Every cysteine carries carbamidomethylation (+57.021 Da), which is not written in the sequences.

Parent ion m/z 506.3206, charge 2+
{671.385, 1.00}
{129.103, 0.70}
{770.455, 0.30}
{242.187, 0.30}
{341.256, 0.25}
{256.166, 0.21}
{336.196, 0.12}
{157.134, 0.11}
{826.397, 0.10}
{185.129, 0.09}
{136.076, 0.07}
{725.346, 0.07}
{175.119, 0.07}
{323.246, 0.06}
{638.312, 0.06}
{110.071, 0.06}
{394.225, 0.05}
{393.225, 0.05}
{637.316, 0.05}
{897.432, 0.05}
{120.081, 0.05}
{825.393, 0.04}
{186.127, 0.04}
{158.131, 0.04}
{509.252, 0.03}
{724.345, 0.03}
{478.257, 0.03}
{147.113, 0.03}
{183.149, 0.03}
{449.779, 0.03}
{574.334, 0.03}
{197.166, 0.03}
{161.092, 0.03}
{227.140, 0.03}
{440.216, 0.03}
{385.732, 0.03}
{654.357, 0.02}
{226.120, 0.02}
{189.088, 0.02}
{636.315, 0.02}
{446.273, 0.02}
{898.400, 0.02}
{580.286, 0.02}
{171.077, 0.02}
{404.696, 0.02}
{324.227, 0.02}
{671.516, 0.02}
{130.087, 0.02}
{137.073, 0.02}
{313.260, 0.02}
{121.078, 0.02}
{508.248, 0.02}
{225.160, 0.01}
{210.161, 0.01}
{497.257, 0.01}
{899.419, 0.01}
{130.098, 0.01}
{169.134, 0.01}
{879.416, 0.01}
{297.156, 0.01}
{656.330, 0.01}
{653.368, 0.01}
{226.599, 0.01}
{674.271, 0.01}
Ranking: {"LKVPQALSR": "99%"}
PTMs: none | Molecular formula: C45H82N14O12 | Mass error: +2.9 ppm | Neutral mass: 1010.627 Da | Order not fixed by the main ion series: A6-S8
Ions assigned:
ion	m/z
internal AL-CO	157.13
y1	175.12
internal AL	185.13
b2-NH3	225.16
internal PQ	226.12
b2	242.19
internal PQA	297.16
a3	313.26
b3-H2O	323.25
b3-NH3	324.23
y6 2+	336.20
b3	341.26
y7 2+	385.73
y4	446.27
y8 2+	449.78
y5	574.33
y6-NH3	654.36
y6	671.39
y7	770.46

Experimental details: Sample from Arabidopsis thaliana. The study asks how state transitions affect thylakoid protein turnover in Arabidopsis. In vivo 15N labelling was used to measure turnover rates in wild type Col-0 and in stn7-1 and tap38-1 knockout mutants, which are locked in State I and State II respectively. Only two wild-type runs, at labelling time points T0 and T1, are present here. Conditions of this sample: strain: Col-0; genotype: wild type; treatment: 15N metabolic labelling. Proteins were digested with trypsin. Instrument used: Orbitrap Exploris 240. Fragmentation used: HCD.